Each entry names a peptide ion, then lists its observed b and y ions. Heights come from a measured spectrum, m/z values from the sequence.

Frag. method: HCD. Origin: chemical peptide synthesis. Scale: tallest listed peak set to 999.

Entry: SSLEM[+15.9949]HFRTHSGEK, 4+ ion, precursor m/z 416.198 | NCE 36
-----
147.113 999 y1
175.071 519 b2
276.155 140 y2
333.177 460 y3
366.853 110 y9^3+
407.712 50 y7^2+
420.209 849 y4
481.246 639 y8^2+
549.776 889 y9^2+
557.268 160 y5
623.293 220 y10^2+
658.315 170 y6
687.815 230 y11^2+
814.417 200 y7
961.485 380 y8
1098.544 160 y9
-----

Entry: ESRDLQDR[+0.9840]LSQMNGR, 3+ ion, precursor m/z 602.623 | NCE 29
-----
175.119 20 y1
232.140 60 y2
303.145 30 y5^2+
346.183 130 y3
346.661 60 y6^2+
365.180 10 b6^2+
403.203 40 y7^2+
422.693 70 b7^2+
477.224 330 y4
488.210 30 b4
501.236 70 b8^2+
601.294 110 b5
605.282 290 y5
692.314 999 y6
729.353 170 b6
805.398 360 y7
844.380 220 b7
1001.465 100 b8
1114.549 30 b9
-----

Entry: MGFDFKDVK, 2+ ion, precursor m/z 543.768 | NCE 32
-----
147.113 400 y1
189.069 270 b2
246.181 999 y2
318.689 20 y5^2+
336.138 70 b3
361.208 110 y3
376.203 30 y6^2+
449.737 130 y7^2+
451.165 140 b4
478.248 220 y8^2+
489.303 100 y4
598.233 50 b5
636.372 240 y5
726.328 30 b6
751.398 320 y6
841.355 370 b7
898.467 150 y7
940.423 40 b8
955.488 509 y8
-----

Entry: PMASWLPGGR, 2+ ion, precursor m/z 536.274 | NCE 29
-----
175.119 60 y1
229.101 350 b2
300.138 250 b3
343.193 20 y6^2+
386.215 480 y4
387.170 90 b4
499.299 230 y5
573.249 30 b5
685.378 260 y6
772.410 420 y7
843.447 999 y8
974.488 330 y9
-----

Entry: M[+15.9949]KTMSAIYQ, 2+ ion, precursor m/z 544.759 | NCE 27
-----
147.076 839 y1
276.138 60 b2
310.140 999 y2
333.651 10 b6^2+
377.185 20 b3
390.193 40 b7^2+
423.224 30 y3
471.725 10 b8^2+
508.226 30 b4
595.258 30 b5
666.295 230 b6
779.379 709 b7
942.442 260 b8
-----